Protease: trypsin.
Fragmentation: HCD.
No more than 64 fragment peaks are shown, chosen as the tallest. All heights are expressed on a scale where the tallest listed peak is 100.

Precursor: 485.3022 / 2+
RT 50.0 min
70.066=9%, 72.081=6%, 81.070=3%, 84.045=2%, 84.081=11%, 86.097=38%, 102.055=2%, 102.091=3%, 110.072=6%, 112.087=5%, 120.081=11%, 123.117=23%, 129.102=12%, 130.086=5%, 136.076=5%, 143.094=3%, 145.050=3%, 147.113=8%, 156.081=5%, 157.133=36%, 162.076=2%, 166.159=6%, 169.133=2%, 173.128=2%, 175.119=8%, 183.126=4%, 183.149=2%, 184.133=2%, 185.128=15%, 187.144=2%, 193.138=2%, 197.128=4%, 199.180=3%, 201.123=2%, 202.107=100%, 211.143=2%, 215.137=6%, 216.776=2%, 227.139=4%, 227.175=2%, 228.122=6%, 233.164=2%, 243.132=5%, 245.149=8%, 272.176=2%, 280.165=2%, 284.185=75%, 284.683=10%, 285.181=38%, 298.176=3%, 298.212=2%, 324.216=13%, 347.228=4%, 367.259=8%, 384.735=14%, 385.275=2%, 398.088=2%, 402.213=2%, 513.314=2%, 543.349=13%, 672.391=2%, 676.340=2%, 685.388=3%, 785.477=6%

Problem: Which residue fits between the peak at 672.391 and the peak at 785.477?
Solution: The difference is 113.086, which corresponds to leucine or isoleucine (L/I), residue mass 113.084.

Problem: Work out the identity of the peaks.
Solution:
70.066 immonium P
72.081 immonium V
84.045 immonium E-H2O
84.081 immonium K-NH3
86.097 immonium L/I
102.055 immonium E
129.102 y1-H2O
130.086 y1-NH3
147.113 y1
157.133 a2
185.128 b2
215.137 y4-NH3^2
272.176 y5^2
280.165 internal PVT-H2O
298.176 internal PVT
298.212 b3
347.228 y3
543.349 y5
672.391 y6
785.477 y7

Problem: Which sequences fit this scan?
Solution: AILEPVTVK, probability 99%

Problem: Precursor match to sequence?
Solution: The m/z calculates to 485.3026, so the error is -0.8 ppm.

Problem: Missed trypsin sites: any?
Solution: No missed cleavages.

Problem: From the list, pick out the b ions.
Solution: b2 and b3.